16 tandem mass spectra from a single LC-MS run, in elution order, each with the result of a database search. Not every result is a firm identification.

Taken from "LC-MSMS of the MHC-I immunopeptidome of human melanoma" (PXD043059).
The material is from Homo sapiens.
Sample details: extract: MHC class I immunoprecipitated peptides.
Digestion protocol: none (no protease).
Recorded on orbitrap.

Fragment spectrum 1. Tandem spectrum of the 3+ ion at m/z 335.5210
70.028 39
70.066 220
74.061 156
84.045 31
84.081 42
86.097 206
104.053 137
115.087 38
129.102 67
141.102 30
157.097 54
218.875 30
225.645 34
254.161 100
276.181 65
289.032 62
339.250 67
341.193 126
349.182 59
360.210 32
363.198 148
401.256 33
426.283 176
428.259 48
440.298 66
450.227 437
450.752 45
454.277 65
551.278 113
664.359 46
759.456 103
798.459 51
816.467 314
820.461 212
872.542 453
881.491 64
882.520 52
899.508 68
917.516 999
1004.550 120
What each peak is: 70.066 -> P immonium; 74.061 -> T immonium; 86.097 -> L/I immonium; 157.097 -> a2; 254.161 -> int PR; 341.193 -> b3; 363.198 -> y3; 450.227 -> y4; 450.752 -> y8-NH3²⁺; 664.359 -> y6; 820.461 -> y7; 881.491 -> b8-H2O; 899.508 -> b8; 917.516 -> y8; 1004.550 -> precursor
Leading candidate: SPRTLSTRS (0.95)
Backbone bonds with an ion: 6 of 8

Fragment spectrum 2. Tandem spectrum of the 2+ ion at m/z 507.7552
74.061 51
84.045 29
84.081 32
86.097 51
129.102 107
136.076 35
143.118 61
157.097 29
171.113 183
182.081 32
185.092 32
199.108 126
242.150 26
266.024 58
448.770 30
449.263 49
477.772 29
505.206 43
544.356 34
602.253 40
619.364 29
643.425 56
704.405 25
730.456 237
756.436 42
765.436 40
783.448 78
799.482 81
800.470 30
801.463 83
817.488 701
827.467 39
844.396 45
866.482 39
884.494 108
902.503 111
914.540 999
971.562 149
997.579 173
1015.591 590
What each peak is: 84.045 -> E-H2O immonium; 84.081 -> K-NH3 immonium; 86.097 -> L/I immonium; 136.076 -> Y immonium; 143.118 -> a2; 171.113 -> b2; 182.081 -> y1; 505.206 -> y4; 602.253 -> y5; 844.396 -> y7
Leading candidate: GLKNPHEGY (0.90)
Backbone bonds with an ion: 4 of 8
Apparently also in the isolation window: TPSSVRKQL [z=2] - 199.108 -> b2; 544.356 -> y4; 643.425 -> y5; 730.456 -> y6; 756.436 -> b7; 817.488 -> y7; 884.494 -> b8; 914.540 -> y8

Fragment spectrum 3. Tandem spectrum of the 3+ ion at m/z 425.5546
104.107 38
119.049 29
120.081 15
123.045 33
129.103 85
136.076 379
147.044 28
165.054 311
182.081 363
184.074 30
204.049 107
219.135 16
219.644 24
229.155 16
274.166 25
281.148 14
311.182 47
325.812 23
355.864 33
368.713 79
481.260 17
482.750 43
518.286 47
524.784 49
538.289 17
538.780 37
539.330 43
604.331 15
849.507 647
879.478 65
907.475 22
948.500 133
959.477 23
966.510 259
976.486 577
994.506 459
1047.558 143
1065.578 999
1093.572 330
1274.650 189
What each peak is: 136.076 -> Y immonium; 182.081 -> y1; 281.148 -> y2; 538.289 -> b9-H2O²⁺; 538.780 -> b9-NH3²⁺; 879.478 -> a7; 907.475 -> b7; 966.510 -> a8; 976.486 -> b8-H2O; 994.506 -> b8; 1065.578 -> a9; 1093.572 -> b9; 1274.650 -> precursor
Leading candidate: RSRKESYSVY (0.90)
Backbone bonds with an ion: 3 of 9

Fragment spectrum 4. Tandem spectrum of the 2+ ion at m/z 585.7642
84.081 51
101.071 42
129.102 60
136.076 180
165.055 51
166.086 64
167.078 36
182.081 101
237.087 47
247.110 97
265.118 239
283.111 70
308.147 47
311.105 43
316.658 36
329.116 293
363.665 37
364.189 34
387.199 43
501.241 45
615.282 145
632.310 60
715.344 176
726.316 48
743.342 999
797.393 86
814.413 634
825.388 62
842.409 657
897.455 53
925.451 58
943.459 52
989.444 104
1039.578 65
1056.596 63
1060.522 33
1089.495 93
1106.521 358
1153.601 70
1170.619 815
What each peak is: 101.071 -> Q immonium; 136.076 -> Y immonium; 182.081 -> y1; 247.110 -> int VM[+15.9949]; 265.118 -> y2-CH4SO; 308.147 -> b6²⁺; 311.105 -> y2-H2O; 329.116 -> y2; 363.665 -> b7-NH3²⁺; 364.189 -> y3-CH4SO; 387.199 -> b3; 501.241 -> b4; 615.282 -> b6; 715.344 -> a7; 726.316 -> b7-NH3; 743.342 -> b7; 814.413 -> a8; 825.388 -> b8-NH3; 842.409 -> b8; 925.451 -> b9-CH4SO; 989.444 -> b9
Leading candidate: RTENGGQVM[+15.9949]Y (0.99)
Backbone bonds with an ion: 6 of 9

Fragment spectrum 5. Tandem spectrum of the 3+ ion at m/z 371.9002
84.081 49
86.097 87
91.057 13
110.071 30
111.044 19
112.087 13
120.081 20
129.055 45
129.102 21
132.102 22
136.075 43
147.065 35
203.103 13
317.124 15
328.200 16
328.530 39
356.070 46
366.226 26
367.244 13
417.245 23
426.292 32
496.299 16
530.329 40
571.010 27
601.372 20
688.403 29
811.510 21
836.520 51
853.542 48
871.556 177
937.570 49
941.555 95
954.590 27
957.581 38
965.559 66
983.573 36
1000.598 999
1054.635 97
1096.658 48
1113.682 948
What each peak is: none
Leading candidate: none found

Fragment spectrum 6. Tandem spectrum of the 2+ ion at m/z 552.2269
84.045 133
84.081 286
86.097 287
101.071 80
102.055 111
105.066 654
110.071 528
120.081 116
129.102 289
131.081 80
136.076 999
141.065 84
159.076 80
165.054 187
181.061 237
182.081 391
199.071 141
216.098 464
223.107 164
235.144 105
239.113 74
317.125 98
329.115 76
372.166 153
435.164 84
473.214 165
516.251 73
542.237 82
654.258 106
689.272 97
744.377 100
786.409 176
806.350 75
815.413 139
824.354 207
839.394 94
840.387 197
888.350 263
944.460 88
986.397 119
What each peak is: 84.045 -> Q-NH3 immonium; 101.071 -> Q immonium; 110.071 -> H immonium; 120.081 -> F immonium; 136.076 -> Y immonium; 182.081 -> y1; 199.071 -> b2-NH3; 216.098 -> b2; 329.115 -> y2; 372.166 -> int SFH; 473.214 -> int SFHT; 654.258 -> y5; 824.354 -> y7-CH4SO; 888.350 -> y7
Leading candidate: SQSFHTSM[+15.9949]Y (0.99)
Backbone bonds with an ion: 4 of 8

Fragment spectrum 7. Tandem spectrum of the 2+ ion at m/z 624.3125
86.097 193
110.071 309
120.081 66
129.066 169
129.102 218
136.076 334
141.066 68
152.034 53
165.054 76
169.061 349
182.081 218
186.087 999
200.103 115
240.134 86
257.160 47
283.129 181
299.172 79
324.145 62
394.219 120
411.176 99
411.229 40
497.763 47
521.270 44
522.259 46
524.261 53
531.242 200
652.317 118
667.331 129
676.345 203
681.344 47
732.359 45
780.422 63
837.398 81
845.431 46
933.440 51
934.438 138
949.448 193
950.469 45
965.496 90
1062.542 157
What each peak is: 86.097 -> L/I immonium; 110.071 -> H immonium; 136.076 -> Y immonium; 169.061 -> b2-NH3; 182.081 -> y1; 186.087 -> b2; 257.160 -> int QK; 283.129 -> y2; 299.172 -> b3; 324.145 -> int WH; 394.219 -> int HQK; 411.176 -> int SWH; 411.229 -> y3; 521.270 -> y4-H2O; 522.259 -> y4-NH3; 524.261 -> int LSWH; 676.345 -> y5; 837.398 -> b7; 949.448 -> y7; 965.496 -> b8; 1062.542 -> y8
Leading candidate: GQLSWHQKTY (0.99)
Backbone bonds with an ion: 6 of 9

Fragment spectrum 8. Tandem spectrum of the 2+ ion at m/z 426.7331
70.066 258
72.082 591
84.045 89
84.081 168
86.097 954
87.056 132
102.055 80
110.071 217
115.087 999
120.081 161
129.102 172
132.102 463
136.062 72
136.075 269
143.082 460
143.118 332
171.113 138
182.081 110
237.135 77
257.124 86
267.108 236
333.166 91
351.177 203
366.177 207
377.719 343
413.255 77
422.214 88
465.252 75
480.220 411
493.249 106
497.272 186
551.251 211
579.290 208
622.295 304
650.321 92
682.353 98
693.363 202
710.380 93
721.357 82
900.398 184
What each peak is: 72.082 -> V immonium; 84.045 -> E-H2O immonium; 86.097 -> L/I immonium; 87.056 -> N immonium; 102.055 -> E immonium; 110.071 -> H immonium; 115.087 -> a2; 132.102 -> y1; 143.082 -> b2; 237.135 -> int VH; 257.124 -> b3; 267.108 -> int HE; 351.177 -> int NVH; 366.177 -> int VHE; 422.214 -> int ANVH; 480.220 -> int NVHE; 493.249 -> b5; 497.272 -> y4; 622.295 -> b6; 693.363 -> y6-NH3; 710.380 -> y6; 721.357 -> b7
Leading candidate: AANVHEVL (0.99)
Backbone bonds with an ion: 6 of 7

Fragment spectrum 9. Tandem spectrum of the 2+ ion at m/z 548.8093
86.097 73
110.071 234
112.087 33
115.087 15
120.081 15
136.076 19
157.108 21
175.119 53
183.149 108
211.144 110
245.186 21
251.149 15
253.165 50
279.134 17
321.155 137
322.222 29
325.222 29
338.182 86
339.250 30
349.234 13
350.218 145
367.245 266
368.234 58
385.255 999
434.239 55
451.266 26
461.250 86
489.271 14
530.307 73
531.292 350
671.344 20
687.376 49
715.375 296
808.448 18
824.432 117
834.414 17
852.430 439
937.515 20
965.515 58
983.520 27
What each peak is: 86.097 -> L/I immonium; 110.071 -> H immonium; 112.087 -> R-NH3 immonium; 245.186 -> y2; 338.182 -> int TVH; 350.218 -> int VHI; 451.266 -> int TVHI; 687.376 -> a7; 715.375 -> b7; 824.432 -> a8; 834.414 -> b8-H2O; 852.430 -> b8; 937.515 -> a9; 965.515 -> b9
Leading candidate: SPRSSTVHIL (0.90)
Backbone bonds with an ion: 3 of 9

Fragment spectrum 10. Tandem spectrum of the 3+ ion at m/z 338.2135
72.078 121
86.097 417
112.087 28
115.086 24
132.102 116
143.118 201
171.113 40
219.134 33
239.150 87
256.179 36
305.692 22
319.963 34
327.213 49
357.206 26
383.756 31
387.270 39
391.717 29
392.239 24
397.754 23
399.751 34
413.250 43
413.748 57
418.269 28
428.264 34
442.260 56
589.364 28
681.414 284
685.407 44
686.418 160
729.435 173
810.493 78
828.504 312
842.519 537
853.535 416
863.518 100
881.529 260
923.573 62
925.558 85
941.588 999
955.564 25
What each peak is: 86.097 -> L/I immonium; 112.087 -> R-NH3 immonium; 132.102 -> y1; 143.118 -> a2; 171.113 -> b2; 219.134 -> y2; 327.213 -> b3; 397.754 -> b7²⁺; 413.250 -> y7-NH3²⁺; 589.364 -> y5; 681.414 -> b6; 686.418 -> y6; 842.519 -> y7; 853.535 -> a8; 863.518 -> b8-H2O; 881.529 -> b8; 923.573 -> y8-H2O; 941.588 -> y8
Leading candidate: AVRPTRLSL (0.99)
Backbone bonds with an ion: 7 of 8

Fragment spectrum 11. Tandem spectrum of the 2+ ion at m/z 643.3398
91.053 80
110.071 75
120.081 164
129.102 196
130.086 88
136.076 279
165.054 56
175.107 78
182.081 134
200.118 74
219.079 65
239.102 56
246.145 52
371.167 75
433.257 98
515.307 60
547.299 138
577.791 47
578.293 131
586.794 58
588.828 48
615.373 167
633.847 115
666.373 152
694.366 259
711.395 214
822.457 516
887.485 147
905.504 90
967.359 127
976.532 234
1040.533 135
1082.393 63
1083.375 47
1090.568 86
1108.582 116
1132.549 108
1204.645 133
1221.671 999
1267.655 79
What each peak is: 120.081 -> F immonium; 136.076 -> Y immonium; 246.145 -> y2; 433.257 -> b3; 547.299 -> b4; 577.791 -> b9²⁺; 666.373 -> a5; 694.366 -> b5; 822.457 -> b6; 905.504 -> b7-CH4SO; 976.532 -> b8-CH4SO; 1040.533 -> b8
Leading candidate: RYINFKM[+15.9949]ANL (0.99)
Backbone bonds with an ion: 6 of 9

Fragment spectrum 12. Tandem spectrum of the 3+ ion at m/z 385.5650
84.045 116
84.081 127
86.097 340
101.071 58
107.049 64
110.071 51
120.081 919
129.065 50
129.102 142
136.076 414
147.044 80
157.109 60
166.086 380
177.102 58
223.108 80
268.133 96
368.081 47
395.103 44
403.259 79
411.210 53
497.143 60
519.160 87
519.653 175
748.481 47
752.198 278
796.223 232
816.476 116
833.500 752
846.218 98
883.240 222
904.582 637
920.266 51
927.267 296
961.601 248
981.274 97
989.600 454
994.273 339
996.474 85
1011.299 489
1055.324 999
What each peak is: 86.097 -> L/I immonium; 120.081 -> F immonium; 166.086 -> y1; 223.108 -> y2; 816.476 -> b7-NH3; 833.500 -> b7; 961.601 -> a9; 989.600 -> b9
Leading candidate: RPVIRPNVGF (0.90)
Backbone bonds with an ion: 3 of 9

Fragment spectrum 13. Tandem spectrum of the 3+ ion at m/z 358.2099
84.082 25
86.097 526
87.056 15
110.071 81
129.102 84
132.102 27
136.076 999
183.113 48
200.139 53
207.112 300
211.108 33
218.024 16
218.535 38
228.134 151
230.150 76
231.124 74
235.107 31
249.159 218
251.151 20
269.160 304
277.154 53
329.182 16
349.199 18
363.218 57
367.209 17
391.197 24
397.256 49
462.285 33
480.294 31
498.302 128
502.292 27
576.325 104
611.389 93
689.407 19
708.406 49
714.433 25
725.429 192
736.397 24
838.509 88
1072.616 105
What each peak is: 84.082 -> K-NH3 immonium; 86.097 -> L/I immonium; 87.056 -> N immonium; 110.071 -> H immonium; 132.102 -> y1; 136.076 -> Y immonium; 200.139 -> int LN-CO; 207.112 -> a2; 228.134 -> int LN; 230.150 -> int TK; 235.107 -> b2; 249.159 -> int YL-CO; 251.151 -> y2-H2O; 269.160 -> y2; 277.154 -> int YL; 329.182 -> int NIT; 349.199 -> int TKH-H2O; 363.218 -> y6²⁺; 367.209 -> int TKH; 391.197 -> int YLN; 397.256 -> y3; 480.294 -> y4-H2O; 498.302 -> y4; 611.389 -> y5; 708.406 -> y6-NH3; 725.429 -> y6; 838.509 -> y7; 1072.616 -> precursor
Leading candidate: AYLNITKHL (0.99)
Backbone bonds with an ion: 7 of 8

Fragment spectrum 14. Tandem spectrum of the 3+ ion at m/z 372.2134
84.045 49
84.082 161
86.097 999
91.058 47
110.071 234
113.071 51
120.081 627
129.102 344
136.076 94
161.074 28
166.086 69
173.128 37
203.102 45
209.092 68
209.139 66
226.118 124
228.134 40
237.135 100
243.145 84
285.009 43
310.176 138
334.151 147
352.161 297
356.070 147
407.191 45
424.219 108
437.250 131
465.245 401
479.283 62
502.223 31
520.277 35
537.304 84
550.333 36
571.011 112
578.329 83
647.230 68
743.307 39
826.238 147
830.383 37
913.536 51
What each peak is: 84.082 -> K-NH3 immonium; 86.097 -> L/I immonium; 110.071 -> H immonium; 136.076 -> Y immonium; 209.139 -> a2; 228.134 -> int IN; 237.135 -> b2; 243.145 -> int NK; 310.176 -> y2; 334.151 -> b3-H2O; 352.161 -> b3; 407.191 -> y3-NH3; 424.219 -> y3; 437.250 -> a4; 465.245 -> b4; 520.277 -> y4-NH3; 537.304 -> y4; 550.333 -> a5; 578.329 -> b5
Leading candidate: HVDLLINKY (0.99)
Backbone bonds with an ion: 6 of 8

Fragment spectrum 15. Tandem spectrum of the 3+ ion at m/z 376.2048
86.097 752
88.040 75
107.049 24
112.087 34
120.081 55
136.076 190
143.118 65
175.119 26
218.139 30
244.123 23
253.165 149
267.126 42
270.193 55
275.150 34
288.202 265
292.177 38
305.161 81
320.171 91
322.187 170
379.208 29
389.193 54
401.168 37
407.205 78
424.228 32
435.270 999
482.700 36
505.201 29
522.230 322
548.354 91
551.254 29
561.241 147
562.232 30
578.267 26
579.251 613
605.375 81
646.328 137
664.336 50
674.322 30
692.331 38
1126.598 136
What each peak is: 86.097 -> L/I immonium; 88.040 -> D immonium; 112.087 -> R-NH3 immonium; 120.081 -> F immonium; 136.076 -> Y immonium; 218.139 -> y3²⁺; 270.193 -> int LR; 292.177 -> a2; 305.161 -> y2-NH3; 320.171 -> b2; 322.187 -> y2; 379.208 -> a3; 389.193 -> b3-H2O; 407.205 -> b3; 435.270 -> y3; 505.201 -> b4-NH3; 522.230 -> b4; 548.354 -> y4; 551.254 -> a5; 561.241 -> b5-H2O; 579.251 -> b5; 605.375 -> y5; 664.336 -> a6; 674.322 -> b6-H2O; 692.331 -> b6; 1126.598 -> precursor
Leading candidate: RYSDGLLRF (0.99)
Backbone bonds with an ion: 6 of 8

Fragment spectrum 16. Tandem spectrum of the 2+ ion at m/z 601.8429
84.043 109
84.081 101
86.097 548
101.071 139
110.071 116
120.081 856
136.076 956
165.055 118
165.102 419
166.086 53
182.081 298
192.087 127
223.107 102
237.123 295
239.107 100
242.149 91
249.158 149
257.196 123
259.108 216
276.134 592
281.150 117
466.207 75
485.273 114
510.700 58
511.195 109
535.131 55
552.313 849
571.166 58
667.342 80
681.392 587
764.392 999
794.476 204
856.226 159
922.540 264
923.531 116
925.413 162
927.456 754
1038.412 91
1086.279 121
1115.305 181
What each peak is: 84.043 -> Q-NH3 immonium; 84.081 -> K-NH3 immonium; 86.097 -> L/I immonium; 101.071 -> Q immonium; 136.076 -> Y immonium; 182.081 -> y1; 281.150 -> y2; 485.273 -> b4; 681.392 -> b6; 794.476 -> b7; 922.540 -> b8
Leading candidate: KQIDPVLQVY (0.99)
Backbone bonds with an ion: 5 of 9